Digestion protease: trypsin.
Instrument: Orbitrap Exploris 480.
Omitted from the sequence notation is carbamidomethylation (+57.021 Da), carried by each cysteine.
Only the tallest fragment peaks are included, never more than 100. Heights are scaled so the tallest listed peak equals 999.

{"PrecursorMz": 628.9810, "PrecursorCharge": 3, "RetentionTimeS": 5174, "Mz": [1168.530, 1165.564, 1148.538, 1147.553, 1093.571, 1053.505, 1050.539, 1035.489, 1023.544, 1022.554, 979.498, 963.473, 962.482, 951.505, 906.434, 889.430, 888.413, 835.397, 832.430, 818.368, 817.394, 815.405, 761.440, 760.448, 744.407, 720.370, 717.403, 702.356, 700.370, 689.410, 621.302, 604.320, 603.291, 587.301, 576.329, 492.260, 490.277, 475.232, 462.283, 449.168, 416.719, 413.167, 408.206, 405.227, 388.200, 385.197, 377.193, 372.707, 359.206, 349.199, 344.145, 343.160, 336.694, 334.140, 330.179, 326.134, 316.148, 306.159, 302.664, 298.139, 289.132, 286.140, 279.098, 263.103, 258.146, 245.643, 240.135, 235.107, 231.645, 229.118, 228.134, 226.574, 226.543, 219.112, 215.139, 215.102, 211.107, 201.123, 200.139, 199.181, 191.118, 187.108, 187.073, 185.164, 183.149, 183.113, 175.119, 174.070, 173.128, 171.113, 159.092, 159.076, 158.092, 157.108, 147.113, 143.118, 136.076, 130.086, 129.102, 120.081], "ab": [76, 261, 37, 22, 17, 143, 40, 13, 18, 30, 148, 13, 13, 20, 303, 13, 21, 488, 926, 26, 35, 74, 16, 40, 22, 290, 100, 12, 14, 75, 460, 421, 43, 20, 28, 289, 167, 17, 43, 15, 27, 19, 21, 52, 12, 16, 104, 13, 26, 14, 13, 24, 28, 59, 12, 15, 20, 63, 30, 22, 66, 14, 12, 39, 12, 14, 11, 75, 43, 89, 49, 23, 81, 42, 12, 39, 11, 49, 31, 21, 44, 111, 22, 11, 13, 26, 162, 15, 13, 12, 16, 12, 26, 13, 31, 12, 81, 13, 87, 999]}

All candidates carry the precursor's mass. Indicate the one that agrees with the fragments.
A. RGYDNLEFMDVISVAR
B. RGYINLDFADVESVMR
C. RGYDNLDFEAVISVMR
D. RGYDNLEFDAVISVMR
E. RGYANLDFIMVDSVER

B, RGYINLDFADVESVMR. Matched b and y ion counts: 2 for A, 22 for B, 5 for C, 5 for D and 4 for E.

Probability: 0.99
Peaks accounted for: {"175.119": "y1 +R", "306.159": "y2 +M", "405.227": "y3 +V", "492.260": "y4 +S", "621.302": "y5 +E", "720.370": "y6 +V", "835.397": "y7 +D", "906.434": "y8 +A", "1053.505": "y9 +F", "1168.530": "y10 +D", "377.193": "b3 +RGY", "490.277": "b4 +I", "245.643": "b4++", "604.320": "b5 +N", "302.664": "b5++", "717.403": "b6 +L", "359.206": "b6++", "832.430": "b7 +D", "416.719": "b7++", "979.498": "b8 +F", "1050.539": "b9 +A", "1165.564": "b10 +D", "157.108": "y1-H2O", "158.092": "y1-NH3", "289.132": "y2-NH3", "388.200": "y3-NH3", "475.232": "y4-NH3", "603.291": "y5-H2O", "702.356": "y6-H2O", "817.394": "y7-H2O", "818.368": "y7-NH3", "1035.489": "y9-H2O", "815.405": "b7-NH3", "408.206": "b7-NH3++", "1147.553": "b10-H2O", "1148.538": "b10-NH3", "349.199": "a3", "462.283": "a4", "576.329": "a5", "689.410": "a6", "951.505": "a8", "159.076": "AD-CO internal", "187.073": "AD internal", "187.108": "SV internal", "191.118": "FA-CO internal", "200.139": "IN-CO internal", "201.123": "LD-CO internal", "215.102": "DV internal", "219.112": "FA internal", "228.134": "IN internal", "229.118": "LD internal", "235.107": "DF-CO internal", "263.103": "DF internal", "286.140": "ADV internal", "298.139": "VES-H2O internal", "316.148": "VES internal", "326.134": "DVE-H2O internal", "334.140": "DFA internal", "343.160": "NLD internal", "344.145": "DVE internal", "449.168": "DFAD internal", "120.081": "imm F", "136.076": "imm Y"}